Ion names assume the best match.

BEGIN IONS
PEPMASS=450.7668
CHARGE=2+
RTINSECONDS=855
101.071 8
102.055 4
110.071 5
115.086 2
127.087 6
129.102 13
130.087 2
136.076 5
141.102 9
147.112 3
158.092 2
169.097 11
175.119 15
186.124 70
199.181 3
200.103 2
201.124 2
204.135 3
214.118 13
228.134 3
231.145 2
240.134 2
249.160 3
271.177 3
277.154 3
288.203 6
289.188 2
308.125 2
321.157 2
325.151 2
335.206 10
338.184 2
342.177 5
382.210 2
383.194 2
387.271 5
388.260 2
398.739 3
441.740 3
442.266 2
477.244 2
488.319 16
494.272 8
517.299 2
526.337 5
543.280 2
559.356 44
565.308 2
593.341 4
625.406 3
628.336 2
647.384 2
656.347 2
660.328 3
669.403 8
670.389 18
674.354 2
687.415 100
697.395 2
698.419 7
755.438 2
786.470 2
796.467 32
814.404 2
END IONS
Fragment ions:
| m/z | ion |
|---|---|
| 175.119 | y1 +R |
| 288.203 | y2 +L |
| 387.271 | y3 +V |
| 488.319 | y4 +T |
| 559.356 | y5 +A |
| 687.415 | y6 +Q |
| 214.118 | b2 +NV |
| 342.177 | b3 +Q |
| 158.092 | y1-NH3 |
| 271.177 | y2-NH3 |
| 669.403 | y6-H2O |
| 670.389 | y6-NH3 |
| 335.206 | y6-H2O++ |
| 325.151 | b3-NH3 |
| 186.124 | a2 |
| 200.103 | internal QA |
| 201.124 | internal TV |
| 228.134 | internal VQ |
| 101.071 | imm Q |
Proposed peptides: {"NVQATVLR": "secure, 99%"}
Precursor error: +0.2 ppm | Explained intensity: 65% | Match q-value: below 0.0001 | Neutral mass: 899.519 Da | Order not shown by the fragments: N1-V2

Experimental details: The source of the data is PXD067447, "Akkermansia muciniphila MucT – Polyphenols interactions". The specimen is from Akkermansia muciniphila ATCC BAA-835. Experimental condition: strain: MucT (ATCC BAA-835); material: cells; medium: basal medium; treatment: vehicle control; time: 21 h. The sample was digested using trypsin. Instrument: Orbitrap Exploris 480 (fragmentation by HCD).